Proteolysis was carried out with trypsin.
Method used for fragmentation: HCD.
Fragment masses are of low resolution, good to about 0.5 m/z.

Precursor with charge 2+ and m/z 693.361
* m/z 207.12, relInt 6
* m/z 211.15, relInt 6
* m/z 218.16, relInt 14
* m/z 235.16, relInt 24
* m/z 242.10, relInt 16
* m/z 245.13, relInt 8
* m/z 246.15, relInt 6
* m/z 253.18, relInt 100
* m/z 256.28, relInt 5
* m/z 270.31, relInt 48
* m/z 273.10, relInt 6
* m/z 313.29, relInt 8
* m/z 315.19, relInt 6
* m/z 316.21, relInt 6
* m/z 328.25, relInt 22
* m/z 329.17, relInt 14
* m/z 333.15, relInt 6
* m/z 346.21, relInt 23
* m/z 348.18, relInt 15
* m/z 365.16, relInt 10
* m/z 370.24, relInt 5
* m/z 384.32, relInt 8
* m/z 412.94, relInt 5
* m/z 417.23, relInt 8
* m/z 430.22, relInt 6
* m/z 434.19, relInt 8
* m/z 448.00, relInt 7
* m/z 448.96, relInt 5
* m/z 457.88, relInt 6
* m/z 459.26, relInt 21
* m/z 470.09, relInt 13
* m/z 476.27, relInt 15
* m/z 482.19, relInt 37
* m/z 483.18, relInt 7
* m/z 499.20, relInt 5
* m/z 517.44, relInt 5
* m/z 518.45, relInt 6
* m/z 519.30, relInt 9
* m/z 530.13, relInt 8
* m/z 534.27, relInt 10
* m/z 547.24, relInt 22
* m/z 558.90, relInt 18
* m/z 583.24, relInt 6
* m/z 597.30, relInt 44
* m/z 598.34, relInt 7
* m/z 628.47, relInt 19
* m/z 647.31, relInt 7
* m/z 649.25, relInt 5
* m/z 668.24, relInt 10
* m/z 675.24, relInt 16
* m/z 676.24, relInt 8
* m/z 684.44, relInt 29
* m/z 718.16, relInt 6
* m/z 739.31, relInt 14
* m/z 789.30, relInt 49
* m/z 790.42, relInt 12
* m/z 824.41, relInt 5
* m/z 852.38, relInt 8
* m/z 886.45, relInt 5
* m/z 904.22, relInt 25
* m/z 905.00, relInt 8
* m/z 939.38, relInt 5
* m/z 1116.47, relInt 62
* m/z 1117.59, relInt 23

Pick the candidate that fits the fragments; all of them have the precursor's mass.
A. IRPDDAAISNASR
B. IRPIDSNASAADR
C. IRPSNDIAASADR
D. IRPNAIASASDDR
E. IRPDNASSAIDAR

The answer is A. Count the b and y ions that match: 17 for A, 5 for B, 7 for C, 7 for D and 8 for E.

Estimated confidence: 0.99
Peaks accounted for:
- 333.15: y(3)
- 534.27: y(5)
- 647.31: y(6)
- 789.30: y(8)
- 1116.47: y(11)
- 558.90: y(11)^2+
- 270.31: b(2)
- 482.19: b(4)
- 597.30: b(5)
- 668.24: b(6)
- 739.31: b(7)
- 852.38: b(8)
- 939.38: b(9)
- 245.13: y(2)-NH3
- 316.21: y(3)-NH3
- 430.22: y(4)-NH3
- 886.45: y(9)-H2O
- 253.18: b(2)-NH3
- 242.10: a(2)
- 824.41: a(8)
- 684.44: precursor-H2O^2+
- 483.18: b(4) M+1
- 598.34: b(5) M+1
- 790.42: y(8) M+1
- 1117.59: y(11) M+1